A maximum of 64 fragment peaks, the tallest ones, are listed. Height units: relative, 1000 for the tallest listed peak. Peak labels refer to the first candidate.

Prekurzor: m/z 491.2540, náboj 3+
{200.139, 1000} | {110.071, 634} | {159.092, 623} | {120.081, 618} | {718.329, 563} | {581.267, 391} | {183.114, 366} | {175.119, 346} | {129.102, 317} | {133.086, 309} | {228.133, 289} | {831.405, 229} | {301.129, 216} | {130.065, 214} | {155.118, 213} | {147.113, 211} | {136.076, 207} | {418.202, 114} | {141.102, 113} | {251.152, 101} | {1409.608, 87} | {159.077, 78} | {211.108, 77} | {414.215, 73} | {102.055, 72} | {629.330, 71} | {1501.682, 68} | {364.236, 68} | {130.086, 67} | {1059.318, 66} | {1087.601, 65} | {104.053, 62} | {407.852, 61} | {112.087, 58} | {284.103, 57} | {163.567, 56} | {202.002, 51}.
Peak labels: 175.119 is y1 +R | 418.202 is y4 +GGE | 581.267 is y5 +Y | 718.329 is y6 +H | 831.405 is y7 +I | 228.133 is b2 +NL | 414.215 is b3 +W | 211.108 is b2-NH3 | 200.139 is a2 | 251.152 is int. IH | 301.129 is int. WN | 364.236 is int. LIH | 102.055 is Imm-E | 110.071 is Imm-H | 112.087 is Imm-R-NH3 | 136.076 is Imm-Y | 159.092 is Imm-W
Best hit: NLWNLIHYGGER 99%
Modifications: none
Molecular formula: C67H98N20O18
Calculated monoisotopic mass: 1470.7368 Da
Mass error: +2.3 ppm
Explained intensity: 62%
Bonds covered: 7 of 11
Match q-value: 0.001
Residues the ladder does not order: N1-L2, N4-L5, G9-E11

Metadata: Experimental condition: organism: Helicobacter pylori. The digesting enzyme was trypsin.